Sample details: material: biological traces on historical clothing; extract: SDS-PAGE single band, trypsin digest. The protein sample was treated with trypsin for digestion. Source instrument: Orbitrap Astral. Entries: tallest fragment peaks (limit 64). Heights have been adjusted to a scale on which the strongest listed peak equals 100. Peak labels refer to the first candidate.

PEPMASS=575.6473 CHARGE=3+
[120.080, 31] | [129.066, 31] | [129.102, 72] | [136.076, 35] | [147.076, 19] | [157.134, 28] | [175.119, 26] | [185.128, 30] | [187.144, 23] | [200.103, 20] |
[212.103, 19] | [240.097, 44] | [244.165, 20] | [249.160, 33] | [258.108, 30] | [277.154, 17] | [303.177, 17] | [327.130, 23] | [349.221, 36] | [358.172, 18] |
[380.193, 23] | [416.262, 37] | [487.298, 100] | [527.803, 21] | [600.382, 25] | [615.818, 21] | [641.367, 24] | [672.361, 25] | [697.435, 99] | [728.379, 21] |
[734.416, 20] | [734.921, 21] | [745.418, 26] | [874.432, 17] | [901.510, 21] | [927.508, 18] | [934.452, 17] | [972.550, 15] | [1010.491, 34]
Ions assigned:
y1 175.12
y2 303.18
y3 416.26
y4 487.30
y5 600.38
y6 697.44
y6^2 349.22
y9^2 527.80
y11^2 641.37
y13^2 734.42
b2 258.11
b2-18 240.10
b3-18 327.13
b9-18 1010.49
internal-LA-28 157.13
internal-LA 185.13
internal-KND 358.17
y13^2 iso1 734.92
Suggested sequence: EQSVNLKNDPLALQR [99%]
Elemental formula: C73H125N23O25
Precursor error: -0.9 ppm
Matched intensity: 55%
Bond coverage: 9 of 14
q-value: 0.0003
Measured neutral mass: 1723.920 Da